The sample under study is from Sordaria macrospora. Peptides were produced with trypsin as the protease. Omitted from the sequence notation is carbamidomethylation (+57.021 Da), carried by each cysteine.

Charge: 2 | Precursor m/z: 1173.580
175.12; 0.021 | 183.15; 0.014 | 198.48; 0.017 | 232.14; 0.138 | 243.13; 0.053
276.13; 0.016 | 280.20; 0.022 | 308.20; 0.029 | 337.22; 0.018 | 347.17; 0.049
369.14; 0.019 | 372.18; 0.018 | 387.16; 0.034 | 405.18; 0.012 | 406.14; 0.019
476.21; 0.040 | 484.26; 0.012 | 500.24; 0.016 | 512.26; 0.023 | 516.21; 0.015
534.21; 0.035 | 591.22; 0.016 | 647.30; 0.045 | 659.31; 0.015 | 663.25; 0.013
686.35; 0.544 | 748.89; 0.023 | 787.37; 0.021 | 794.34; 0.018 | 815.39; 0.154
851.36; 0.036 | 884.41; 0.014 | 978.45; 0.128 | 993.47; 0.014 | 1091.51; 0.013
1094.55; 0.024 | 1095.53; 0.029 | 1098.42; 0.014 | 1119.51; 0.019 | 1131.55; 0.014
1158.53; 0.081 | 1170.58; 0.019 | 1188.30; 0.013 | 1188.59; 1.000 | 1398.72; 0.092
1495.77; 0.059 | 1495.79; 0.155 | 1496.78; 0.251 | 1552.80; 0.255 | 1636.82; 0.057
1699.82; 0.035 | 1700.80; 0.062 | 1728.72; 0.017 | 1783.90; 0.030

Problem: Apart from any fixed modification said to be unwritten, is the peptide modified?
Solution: Yep: oxidation on M6.

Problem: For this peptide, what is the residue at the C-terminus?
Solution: Residue: arginine (R).

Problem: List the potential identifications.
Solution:
#1 IEEQFM(+15.99)GPPIPLYEPLEDGR: 90%

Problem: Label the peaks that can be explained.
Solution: 175.12 y1 +R; 232.14 y2 +G; 347.17 y3 +D; 476.21 y4 +E; 686.35 y6 +PL; 815.39 y7 +E; 978.45 y8 +Y; 1188.59 y10 +PL; 1398.72 y12 +PI; 1495.77 y13 +P; 1552.80 y14 +G; 1699.82 y15 +M(+15.99); 243.13 b2 +IE; 372.18 b3 +E; 500.24 b4 +Q; 647.30 b5 +F; 794.34 b6 +M(+15.99); 851.36 b7 +G; 1158.53 b10 +PPI; 1170.58 y10-H2O; 884.41 b8-CH4SO; 1094.55 b10-CH4SO; 276.13 int. QF; 308.20 int. PPI; 405.18 int. EQF

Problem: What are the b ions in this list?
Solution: b2, b3, b4, b5, b6, b7 and b10.